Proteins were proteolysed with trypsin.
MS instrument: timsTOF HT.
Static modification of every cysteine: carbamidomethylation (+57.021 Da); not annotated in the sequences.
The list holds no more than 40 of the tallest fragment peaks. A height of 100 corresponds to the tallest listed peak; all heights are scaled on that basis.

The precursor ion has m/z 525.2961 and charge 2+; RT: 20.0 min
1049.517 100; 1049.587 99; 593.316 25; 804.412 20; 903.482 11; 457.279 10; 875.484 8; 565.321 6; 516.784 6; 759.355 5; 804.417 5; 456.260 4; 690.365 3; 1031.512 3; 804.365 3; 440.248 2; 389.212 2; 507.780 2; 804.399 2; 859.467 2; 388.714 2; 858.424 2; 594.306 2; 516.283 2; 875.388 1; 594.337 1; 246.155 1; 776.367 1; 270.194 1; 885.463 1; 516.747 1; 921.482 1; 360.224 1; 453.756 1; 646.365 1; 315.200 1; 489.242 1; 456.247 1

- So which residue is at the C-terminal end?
  Residue: lysine (K).

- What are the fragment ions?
  - 360.224: y3+ +NVK
- 457.279: y4+ +P
- 594.337: y5+ +H
- 270.194: b2+ +LR
- 456.260: b4+ +GE
- 593.316: b5+ +H
- 690.365: b6+ +P
- 804.412: b7+ +N
- 903.482: b8+ +V
- 440.248: y4-NH3+
- 885.463: b8-H2O+
- 565.321: a5+
- 875.484: a8+
- 516.784: prec-NH3++
- 1049.587: prec+

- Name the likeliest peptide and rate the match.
  LRGEHPNVK
Assignment confidence: 0.99
Next best: nothing close

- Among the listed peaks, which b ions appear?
  b2, b4, b5, b6, b7 and b8.

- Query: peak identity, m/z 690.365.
  Peak at m/z 690.365, assigned b6+: the first 6 residues (LRGEHP), charge 1+.

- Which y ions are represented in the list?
  y3, y4 and y5.